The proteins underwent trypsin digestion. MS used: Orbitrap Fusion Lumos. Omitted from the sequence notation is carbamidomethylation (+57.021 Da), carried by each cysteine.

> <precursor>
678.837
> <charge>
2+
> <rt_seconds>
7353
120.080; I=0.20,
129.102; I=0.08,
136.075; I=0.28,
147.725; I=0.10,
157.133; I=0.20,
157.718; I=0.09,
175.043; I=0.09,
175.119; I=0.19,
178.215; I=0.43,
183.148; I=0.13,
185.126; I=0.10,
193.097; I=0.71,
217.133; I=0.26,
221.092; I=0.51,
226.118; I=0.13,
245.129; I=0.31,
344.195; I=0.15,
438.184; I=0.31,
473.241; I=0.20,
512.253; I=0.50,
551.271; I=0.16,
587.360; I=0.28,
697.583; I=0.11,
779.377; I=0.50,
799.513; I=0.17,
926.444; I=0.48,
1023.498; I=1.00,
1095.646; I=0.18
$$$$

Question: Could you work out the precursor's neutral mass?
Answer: Take the m/z, subtract 1.00728, multiply what remains by 2, and you get 1355.659 Da.

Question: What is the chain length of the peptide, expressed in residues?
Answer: The peptide has 11 residues.

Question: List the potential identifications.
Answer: GYLPFVEICMK
Estimated probability: 99%
Not ruled out: none found

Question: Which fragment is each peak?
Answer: y3 +CMK 438.184, y4 +I 551.271, y6 +VE 779.377, y7 +F 926.444, y8 +P 1023.498, y8^2 512.253, b2 +GY 221.092, y1-18 129.102, a2 193.097, internal PF-28 217.133, internal PF 245.129, internal PFV 344.195, internal PFVE 473.241, immonium F 120.080, immonium Y 136.075

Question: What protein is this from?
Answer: Vacuolar protein sorting-associated protein 16 homolog (VPS16, Q9H269), residues 755 to 765.

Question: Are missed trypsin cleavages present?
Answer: None present.